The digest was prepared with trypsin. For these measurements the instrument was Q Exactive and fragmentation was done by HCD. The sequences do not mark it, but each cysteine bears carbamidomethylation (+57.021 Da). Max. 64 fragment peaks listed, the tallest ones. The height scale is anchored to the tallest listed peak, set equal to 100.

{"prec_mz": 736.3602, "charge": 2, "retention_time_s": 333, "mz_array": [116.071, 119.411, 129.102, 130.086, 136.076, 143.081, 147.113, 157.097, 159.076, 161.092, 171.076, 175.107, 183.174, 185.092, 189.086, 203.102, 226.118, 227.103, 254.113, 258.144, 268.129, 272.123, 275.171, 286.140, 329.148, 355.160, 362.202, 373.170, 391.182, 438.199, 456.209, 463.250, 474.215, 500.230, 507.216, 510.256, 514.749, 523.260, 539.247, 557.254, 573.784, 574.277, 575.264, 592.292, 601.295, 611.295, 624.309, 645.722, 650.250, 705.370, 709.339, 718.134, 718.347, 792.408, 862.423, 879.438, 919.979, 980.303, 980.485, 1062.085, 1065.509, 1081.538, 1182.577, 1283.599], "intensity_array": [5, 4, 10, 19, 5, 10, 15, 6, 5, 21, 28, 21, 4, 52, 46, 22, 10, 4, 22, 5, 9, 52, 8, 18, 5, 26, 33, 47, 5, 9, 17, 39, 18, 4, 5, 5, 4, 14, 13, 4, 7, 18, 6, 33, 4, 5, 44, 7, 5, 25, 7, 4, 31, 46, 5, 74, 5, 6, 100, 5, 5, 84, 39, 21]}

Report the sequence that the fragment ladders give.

From precursor m/z 736.3602 and charge 2+, the neutral mass comes to 1470.706 Da.

y series | from C-terminus | start H2O + H+ (19.018):
y1 147.113: +128.095 = K
y2 275.171: +128.058 = Q
y3 362.202: +87.031 = S
y4 463.250: +101.048 = T
y5 592.292: +129.042 = E
y6 705.370: +113.078 = L/I
y7 792.408: +87.038 = S
y8 879.438: +87.030 = S
y9 980.485: +101.047 = T
y10 1081.538: +101.053 = T
y11 1182.577: +101.039 = T
What is left from the last y ion to MH+: 289.14 = a stretch that the mass alone does not identify

The b series is read from the N-terminus and starts from a proton (1.007):
b2 189.086: +188.079 = a gap that may be G + M, or S + T (this step gives no order)
b4 391.182: +202.096 = a gap that may be A + M, or T + T (this step gives no order)

Across the two ladders, b 189.086 to the complement of y 1182.577: 101.06 = T

So far the sequence reads [188.079]TTTTSSLETSQK, with masses in place of the unread parts. Each L may be isoleucine.

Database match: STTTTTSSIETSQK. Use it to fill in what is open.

ST accounts for the 188.079 gap (calc. 188.080).
The peptide's calculated mass is 1470.705 Da.

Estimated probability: 99%
Labelled peaks:
ion	m/z
y1	147.113
y2	275.171
y3	362.202
y4	463.250
y5	592.292
y6	705.370
y7	792.408
y8	879.438
y9	980.485
y10	1081.538
y11	1182.577
b2	189.086
b4	391.182
y1-18	129.102
y1-17	130.086
y2-17	258.144
y5-18	574.277
b2-18	171.076
b3-18	272.123
b4-18	373.170
b5-18	474.215
b6-18	575.264
a2	161.092
internal TT-28	175.107
internal TT-18	185.092
internal TT	203.102